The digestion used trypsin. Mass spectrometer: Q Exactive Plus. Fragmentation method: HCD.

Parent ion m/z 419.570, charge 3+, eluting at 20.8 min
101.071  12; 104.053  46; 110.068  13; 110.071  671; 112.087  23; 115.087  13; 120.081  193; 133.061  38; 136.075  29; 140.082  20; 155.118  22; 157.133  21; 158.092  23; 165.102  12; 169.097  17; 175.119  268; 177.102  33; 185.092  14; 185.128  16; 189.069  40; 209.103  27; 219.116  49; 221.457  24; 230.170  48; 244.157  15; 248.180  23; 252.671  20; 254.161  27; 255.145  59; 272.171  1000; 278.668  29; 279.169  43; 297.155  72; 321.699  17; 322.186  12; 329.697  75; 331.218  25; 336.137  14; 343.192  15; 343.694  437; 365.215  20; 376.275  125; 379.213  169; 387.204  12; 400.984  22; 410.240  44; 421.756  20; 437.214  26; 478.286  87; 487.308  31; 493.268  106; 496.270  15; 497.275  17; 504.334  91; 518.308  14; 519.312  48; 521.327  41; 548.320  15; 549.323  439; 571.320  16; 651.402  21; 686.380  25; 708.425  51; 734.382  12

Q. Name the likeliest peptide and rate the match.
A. [TMT6plex]-TFAHAIDPR
Probability correct: 0.99

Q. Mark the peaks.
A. 110.071 Imm-H, 112.087 Imm-R-NH3, 120.081 Imm-F, 157.133 internal AI-CO, 158.092 y1-NH3, 175.119 y1, 185.128 internal AI, 209.103 internal AH, 230.170 tag ion, 254.161 y2-H2O, 255.145 y2-NH3, 272.171 y2, 322.186 internal HAI, 331.218 b1, 343.694 b4++, 379.213 b5++, 437.214 internal HAID, 478.286 b2, 493.268 b7++, 521.327 a3, 549.323 b3, 571.320 y5, 686.380 b4